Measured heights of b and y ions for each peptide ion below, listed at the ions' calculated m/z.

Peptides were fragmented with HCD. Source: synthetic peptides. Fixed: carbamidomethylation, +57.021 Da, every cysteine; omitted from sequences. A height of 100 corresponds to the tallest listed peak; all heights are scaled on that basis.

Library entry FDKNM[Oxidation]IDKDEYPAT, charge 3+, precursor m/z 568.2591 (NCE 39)
120.066: 100 [y1]
191.103: 12 [y2]
263.103: 11 [b2]
288.155: 19 [y3]
391.198: 8 [b3]
505.241: 19 [b4]
562.258: 13 [b9²⁺]
626.779: 8 [b10²⁺]
652.276: 19 [b5]
708.311: 3 [b11²⁺]
765.360: 10 [b6]
880.387: 10 [b7]
1123.509: 3 [b9]

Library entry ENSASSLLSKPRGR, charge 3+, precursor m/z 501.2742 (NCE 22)
244.093: 11 [b2]
407.256: 11 [y7²⁺]
463.798: 11 [y8²⁺]
507.314: 33 [y9²⁺]
550.830: 83 [y10²⁺]
586.349: 44 [y11²⁺]
629.865: 100 [y12²⁺]
686.886: 11 [y13²⁺]

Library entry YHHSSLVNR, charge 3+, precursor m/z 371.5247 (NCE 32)
175.119: 42 [y1]
194.619: 1 [y3²⁺]
219.598: 5 [b3²⁺]
263.114: 4 [b4²⁺]
289.162: 58 [y2]
301.130: 30 [b2]
306.630: 5 [b5²⁺]
388.230: 100 [y3]
406.722: 11 [y7²⁺]
438.188: 29 [b3]
475.252: 6 [y8²⁺]
501.314: 33 [y4]
525.220: 3 [b4]
588.346: 21 [y5]
612.253: 5 [b5]
675.378: 33 [y6]
725.337: 1 [b6]
812.437: 11 [y7]

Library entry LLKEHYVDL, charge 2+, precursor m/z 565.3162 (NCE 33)
132.102: 52 [y1]
227.175: 39 [b2]
247.129: 100 [y2]
311.190: 9 [b5²⁺]
346.197: 8 [y3]
355.270: 4 [b3]
392.721: 39 [b6²⁺]
442.255: 15 [b7²⁺]
452.232: 20 [y7²⁺]
484.313: 13 [b4]
499.769: 69 [b8²⁺]
508.774: 33 [y8²⁺]
509.261: 30 [y4]
621.372: 73 [b5]
646.320: 29 [y5]
775.362: 15 [y6]
784.435: 54 [b6]
883.504: 32 [b7]
903.457: 94 [y7]
998.531: 20 [b8]
1016.541: 32 [y8]